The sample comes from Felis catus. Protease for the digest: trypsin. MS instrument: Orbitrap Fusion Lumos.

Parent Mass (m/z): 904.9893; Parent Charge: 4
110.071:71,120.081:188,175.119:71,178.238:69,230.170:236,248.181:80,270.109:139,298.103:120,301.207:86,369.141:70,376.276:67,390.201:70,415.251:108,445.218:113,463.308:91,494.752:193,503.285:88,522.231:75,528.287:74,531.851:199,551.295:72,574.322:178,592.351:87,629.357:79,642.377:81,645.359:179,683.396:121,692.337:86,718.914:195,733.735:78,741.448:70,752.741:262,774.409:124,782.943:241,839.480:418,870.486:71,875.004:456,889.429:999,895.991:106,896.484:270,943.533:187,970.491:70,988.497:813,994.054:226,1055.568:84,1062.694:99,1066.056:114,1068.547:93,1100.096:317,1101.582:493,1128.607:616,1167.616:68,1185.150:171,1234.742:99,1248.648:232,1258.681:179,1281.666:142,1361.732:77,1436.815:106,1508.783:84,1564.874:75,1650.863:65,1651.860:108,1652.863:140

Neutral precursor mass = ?
The value is 3615.928 Da, the product of (m/z − 1.00728) and 4.

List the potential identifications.
#1 [TMT6plex]-C[Carbamidomethyl]LAAEDVIFIGPDTHAIQAMGDK[TMT6plex]IESK[TMT6plex], probability 99%

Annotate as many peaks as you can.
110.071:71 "immonium H",120.081:188 "immonium F",175.119:71 "unknown",178.238:69 "unknown",230.170:236 "intact tag",248.181:80 "unknown",270.109:139 "GPD internal",298.103:120 "unknown",301.207:86 "unknown",369.141:70 "unknown",376.276:67 "y1",390.201:70 "b1",415.251:108 "unknown",445.218:113 "unknown",463.308:91 "y2",494.752:193 "unknown",503.285:88 "b2",522.231:75 "PDTHA internal",528.287:74 "unknown",531.851:199 "y5++",551.295:72 "unknown",574.322:178 "b3",592.351:87 "y3",629.357:79 "y13+++",642.377:81 "unknown",645.359:179 "b4",683.396:121 "y8++",692.337:86 "unknown",718.914:195 "y9++",733.735:78 "y16+++",741.448:70 "unknown",752.741:262 "y17+++",774.409:124 "b5",782.943:241 "y10++",839.480:418 "y11++",870.486:71 "unknown",875.004:456 "y12++",889.429:999 "b6",895.991:106 "unknown",896.484:270 "unknown",943.533:187 "y13++",970.491:70 "b16++",988.497:813 "b7",994.054:226 "y14++",1055.568:84 "unknown",1062.694:99 "y5",1066.056:114 "unknown",1068.547:93 "unknown",1100.096:317 "y16++",1101.582:493 "b8",1128.607:616 "y17++",1167.616:68 "unknown",1185.150:171 "y18++",1234.742:99 "y7",1248.648:232 "b9",1258.681:179 "y19++",1281.666:142 "unknown",1361.732:77 "b10",1436.815:106 "y9",1508.783:84 "unknown",1564.874:75 "y10",1650.863:65 "unknown",1651.860:108 "unknown",1652.863:140 "unknown"